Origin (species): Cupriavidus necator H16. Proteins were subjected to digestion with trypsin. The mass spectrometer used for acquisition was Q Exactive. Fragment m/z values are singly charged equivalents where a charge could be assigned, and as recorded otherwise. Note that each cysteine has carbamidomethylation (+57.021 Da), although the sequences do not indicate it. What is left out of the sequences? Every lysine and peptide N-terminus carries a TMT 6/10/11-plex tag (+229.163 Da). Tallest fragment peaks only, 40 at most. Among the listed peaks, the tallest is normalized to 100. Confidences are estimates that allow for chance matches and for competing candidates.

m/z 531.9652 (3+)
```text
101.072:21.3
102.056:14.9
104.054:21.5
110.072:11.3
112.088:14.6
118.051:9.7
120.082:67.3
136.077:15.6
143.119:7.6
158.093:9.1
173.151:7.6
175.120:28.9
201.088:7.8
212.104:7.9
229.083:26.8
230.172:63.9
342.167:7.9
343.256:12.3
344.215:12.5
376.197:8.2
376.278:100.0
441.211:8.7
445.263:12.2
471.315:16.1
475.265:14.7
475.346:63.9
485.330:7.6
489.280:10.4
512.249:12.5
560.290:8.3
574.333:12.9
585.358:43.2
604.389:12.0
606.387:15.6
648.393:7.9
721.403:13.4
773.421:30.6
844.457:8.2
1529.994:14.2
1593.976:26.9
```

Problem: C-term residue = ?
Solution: Lysine, symbol K.

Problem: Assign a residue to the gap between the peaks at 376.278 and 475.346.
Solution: Difference 99.068, in line with valine (V) (residue mass 99.068).

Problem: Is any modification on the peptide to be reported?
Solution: Yes, namely oxidation on M8.

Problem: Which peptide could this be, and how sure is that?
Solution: LQNMGAQM(ox)VK, 95%

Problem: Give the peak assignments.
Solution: 101.072 [Q immonium] | 104.054 [M immonium] | 230.172 [tag ion] | 343.256 [b1] | 376.278 [y1] | 471.315 [b2] | 475.346 [y2] | 585.358 [b3] | 773.421 [b5] | 844.457 [b6]

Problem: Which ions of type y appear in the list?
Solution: y1 and y2.

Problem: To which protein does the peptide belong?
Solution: Chaperonin GroEL (groEL, Q0KDR7), residues 66 to 75.

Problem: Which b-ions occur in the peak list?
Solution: b1, b2, b3, b5 and b6.